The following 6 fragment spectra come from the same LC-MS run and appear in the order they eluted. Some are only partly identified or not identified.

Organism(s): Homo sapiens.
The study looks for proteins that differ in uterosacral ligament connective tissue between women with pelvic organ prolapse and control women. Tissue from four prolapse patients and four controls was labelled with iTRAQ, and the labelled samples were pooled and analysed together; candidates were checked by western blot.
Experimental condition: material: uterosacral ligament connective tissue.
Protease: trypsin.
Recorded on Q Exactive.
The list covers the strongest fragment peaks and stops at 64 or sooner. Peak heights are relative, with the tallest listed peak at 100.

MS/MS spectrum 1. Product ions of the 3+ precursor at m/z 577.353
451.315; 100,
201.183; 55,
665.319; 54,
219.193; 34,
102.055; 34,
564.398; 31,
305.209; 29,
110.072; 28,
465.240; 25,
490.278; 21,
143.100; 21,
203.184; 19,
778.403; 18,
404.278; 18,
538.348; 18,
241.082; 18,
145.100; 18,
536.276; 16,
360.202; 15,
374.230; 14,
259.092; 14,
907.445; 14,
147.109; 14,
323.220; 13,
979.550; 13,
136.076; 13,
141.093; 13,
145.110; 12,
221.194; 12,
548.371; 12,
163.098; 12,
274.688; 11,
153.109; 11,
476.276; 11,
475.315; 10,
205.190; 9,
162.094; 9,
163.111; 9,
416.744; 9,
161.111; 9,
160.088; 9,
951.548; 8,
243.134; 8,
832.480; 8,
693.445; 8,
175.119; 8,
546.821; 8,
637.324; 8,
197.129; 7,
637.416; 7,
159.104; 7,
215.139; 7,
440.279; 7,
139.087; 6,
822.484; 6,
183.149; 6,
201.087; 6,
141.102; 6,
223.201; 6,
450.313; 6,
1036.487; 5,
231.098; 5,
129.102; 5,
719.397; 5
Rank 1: [iTRAQ8plex]-REELFIVSK[iTRAQ8plex] selected as M+1
Posterior probability: 99%
Formula: C65[13C]14H133N19[15N]2O21
Bonds covered: 6 of 8
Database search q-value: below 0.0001
Peak labels: 451.315 is y1, 102.055 is E immonium, 305.209 is tag ion, 490.278 is b5++, 538.348 is y2, 360.202 is b3++, 979.550 is b5, 416.744 is b4++, 951.548 is a5, 832.480 is b4, 546.821 is b6++, 637.416 is y3, 440.279 is y5-H2O++, 719.397 is b3

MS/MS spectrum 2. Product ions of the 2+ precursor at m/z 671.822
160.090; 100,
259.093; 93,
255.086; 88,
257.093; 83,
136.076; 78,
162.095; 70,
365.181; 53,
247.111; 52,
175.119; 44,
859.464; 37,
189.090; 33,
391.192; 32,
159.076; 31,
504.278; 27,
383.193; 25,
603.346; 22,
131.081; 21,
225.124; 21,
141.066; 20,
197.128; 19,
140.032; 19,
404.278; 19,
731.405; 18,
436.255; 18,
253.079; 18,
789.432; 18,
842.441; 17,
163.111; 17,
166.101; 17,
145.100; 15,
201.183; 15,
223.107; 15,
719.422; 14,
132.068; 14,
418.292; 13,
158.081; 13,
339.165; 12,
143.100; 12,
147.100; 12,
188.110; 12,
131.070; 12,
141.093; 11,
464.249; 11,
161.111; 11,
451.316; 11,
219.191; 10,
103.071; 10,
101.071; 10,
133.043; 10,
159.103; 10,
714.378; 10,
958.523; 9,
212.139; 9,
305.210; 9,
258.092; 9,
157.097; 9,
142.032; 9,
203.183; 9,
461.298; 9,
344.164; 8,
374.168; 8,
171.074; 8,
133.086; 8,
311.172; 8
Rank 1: [iTRAQ8plex]-VGVNDFC[Carbamidomethyl]PM
Posterior probability: 30%
Peak labels: 247.111 is y2, 404.278 is b1, 789.432 is b5, 133.043 is C(cam) immonium, 461.298 is b2

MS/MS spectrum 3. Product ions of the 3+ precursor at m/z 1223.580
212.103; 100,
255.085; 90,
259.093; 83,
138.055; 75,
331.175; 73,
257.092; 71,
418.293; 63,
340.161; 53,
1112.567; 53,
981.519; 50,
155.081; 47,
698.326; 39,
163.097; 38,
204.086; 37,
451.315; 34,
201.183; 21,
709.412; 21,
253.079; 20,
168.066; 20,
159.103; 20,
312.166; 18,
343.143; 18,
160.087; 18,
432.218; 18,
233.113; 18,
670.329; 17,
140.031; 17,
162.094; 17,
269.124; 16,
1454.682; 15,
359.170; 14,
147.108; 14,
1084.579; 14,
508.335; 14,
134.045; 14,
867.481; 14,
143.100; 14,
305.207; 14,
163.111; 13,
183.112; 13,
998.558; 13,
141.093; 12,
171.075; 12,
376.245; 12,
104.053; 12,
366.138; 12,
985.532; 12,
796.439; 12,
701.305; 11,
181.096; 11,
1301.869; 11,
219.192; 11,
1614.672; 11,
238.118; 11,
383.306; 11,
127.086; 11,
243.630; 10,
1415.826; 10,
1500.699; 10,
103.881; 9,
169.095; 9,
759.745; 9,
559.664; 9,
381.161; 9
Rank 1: [iTRAQ8plex]-LYQSAGGMPGGMP[Oxidation]GGFPGGGAPPSGGASSGPTIEEVD selected as M+2
Posterior probability: 30%
Runners-up: [iTRAQ8plex]-LYQSAGGMPGGMPGGFP[Oxidation]GGGAPPSGGASSGPTIEEVD selected as M+2, probability 30%; [iTRAQ8plex]-LYQSAGGMP[Oxidation]GGMPGGFPGGGAPPSGGASSGPTIEEVD selected as M+2, probability 20%
These differ only in where the modification sits.
Peak labels (top candidate): 418.293 is b1, 1112.567 is b8, 981.519 is b7, 709.412 is b3, 233.113 is y2, 1454.682 is b12, 134.045 is y1, 867.481 is b5, 104.053 is M immonium, 796.439 is b4

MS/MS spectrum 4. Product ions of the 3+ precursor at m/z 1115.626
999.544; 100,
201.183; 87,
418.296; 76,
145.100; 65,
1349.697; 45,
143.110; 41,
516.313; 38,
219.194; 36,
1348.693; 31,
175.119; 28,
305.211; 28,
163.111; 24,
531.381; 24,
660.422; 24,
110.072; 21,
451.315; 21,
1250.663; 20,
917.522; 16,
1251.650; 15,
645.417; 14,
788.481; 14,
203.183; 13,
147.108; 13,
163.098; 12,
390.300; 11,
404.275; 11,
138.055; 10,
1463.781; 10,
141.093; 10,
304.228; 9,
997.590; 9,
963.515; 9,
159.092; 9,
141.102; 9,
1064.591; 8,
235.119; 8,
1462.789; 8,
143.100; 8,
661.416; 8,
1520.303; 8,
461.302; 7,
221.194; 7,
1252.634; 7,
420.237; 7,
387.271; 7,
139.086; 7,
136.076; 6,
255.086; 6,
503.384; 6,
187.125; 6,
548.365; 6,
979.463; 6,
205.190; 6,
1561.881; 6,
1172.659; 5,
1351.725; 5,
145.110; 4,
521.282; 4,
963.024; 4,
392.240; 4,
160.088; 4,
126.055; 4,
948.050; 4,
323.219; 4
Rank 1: [iTRAQ8plex]-LLEQEFADVIVK[iTRAQ8plex]PHDPATVDEVLR selected as M+3
Posterior probability: 99%
Formula: C137[13C]14H245N37[15N]2O45
Bonds covered: 13 of 23
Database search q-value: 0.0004
Peak labels: 999.544 is y9, 418.296 is b1, 1349.697 is y12 iso1, 516.313 is y4, 1348.693 is y12, 175.119 is y1, 305.211 is tag ion, 531.381 is b2, 660.422 is b3, 110.072 is H immonium, 1250.663 is b8, 917.522 is b5, 788.481 is b4, 390.300 is a1, 997.590 is b12++, 1064.591 is b6, 235.119 is internal PH, 387.271 is y3, 503.384 is a2, 1561.881 is b11

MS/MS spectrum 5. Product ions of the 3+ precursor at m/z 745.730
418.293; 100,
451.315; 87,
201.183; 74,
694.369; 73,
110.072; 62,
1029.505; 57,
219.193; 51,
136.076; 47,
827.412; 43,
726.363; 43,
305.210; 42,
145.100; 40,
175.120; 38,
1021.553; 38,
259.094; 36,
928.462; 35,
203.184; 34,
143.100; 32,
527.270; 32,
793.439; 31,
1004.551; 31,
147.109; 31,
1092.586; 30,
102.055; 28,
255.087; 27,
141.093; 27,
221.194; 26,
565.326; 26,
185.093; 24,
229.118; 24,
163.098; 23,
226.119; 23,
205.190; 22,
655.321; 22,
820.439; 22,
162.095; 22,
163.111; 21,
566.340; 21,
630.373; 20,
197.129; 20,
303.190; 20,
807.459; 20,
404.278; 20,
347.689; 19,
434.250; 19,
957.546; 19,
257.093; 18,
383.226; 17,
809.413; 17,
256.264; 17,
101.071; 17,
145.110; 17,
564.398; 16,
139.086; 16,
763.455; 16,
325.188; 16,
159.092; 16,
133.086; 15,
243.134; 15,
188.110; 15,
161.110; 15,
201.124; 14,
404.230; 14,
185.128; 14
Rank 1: [iTRAQ8plex]-IM[Oxidation]EIVDAITTTAQSHQR selected as M+1
Posterior probability: 50%
Runners-up: [iTRAQ8plex]-IM[Oxidation]EVIDAITTTAQSHQR selected as M+1, probability 35%
More than one sequence is compatible with the scan.
Peak labels (top candidate): 418.293 is b1, 694.369 is b3, 110.072 is H immonium, 1029.505 is y9, 827.412 is y7, 726.363 is y6, 305.210 is tag ion, 175.120 is y1, 1021.553 is b6, 928.462 is y8, 527.270 is y4, 1092.586 is b7, 102.055 is E immonium, 565.326 is b2, 655.321 is y5, 630.373 is b3-CH4SO, 807.459 is b4, 809.413 is y7-H2O, 101.071 is Q immonium

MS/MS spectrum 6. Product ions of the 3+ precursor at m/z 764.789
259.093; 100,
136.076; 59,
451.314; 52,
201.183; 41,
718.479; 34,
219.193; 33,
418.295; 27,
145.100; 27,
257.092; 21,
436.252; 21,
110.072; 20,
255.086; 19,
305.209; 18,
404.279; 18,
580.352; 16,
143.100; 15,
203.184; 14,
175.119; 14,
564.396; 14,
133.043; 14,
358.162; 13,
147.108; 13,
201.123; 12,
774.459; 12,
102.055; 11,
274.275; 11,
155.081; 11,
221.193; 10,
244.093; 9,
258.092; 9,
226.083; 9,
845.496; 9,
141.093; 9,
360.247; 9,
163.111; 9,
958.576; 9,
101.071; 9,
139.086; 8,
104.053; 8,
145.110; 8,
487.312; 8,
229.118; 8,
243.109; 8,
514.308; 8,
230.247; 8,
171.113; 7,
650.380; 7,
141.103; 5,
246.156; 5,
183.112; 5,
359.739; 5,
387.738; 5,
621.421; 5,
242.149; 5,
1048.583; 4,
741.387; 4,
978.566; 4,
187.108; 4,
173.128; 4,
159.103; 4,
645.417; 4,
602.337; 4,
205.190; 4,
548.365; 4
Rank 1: [iTRAQ8plex]-VLQEALC[Carbamidomethyl]VISGVPGLK[iTRAQ8plex] selected as M+1
Posterior probability: 99%
Formula: C89[13C]14H179N25[15N]2O28S
Bonds covered: 9 of 15
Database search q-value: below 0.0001
Peak labels: 451.314 is y1, 718.479 is y4, 305.209 is tag ion, 404.279 is b1, 564.396 is y2, 133.043 is C(cam) immonium, 774.459 is b4, 102.055 is E immonium, 845.496 is b5, 958.576 is b6, 101.071 is Q immonium, 359.739 is y4++, 621.421 is y3, 645.417 is b3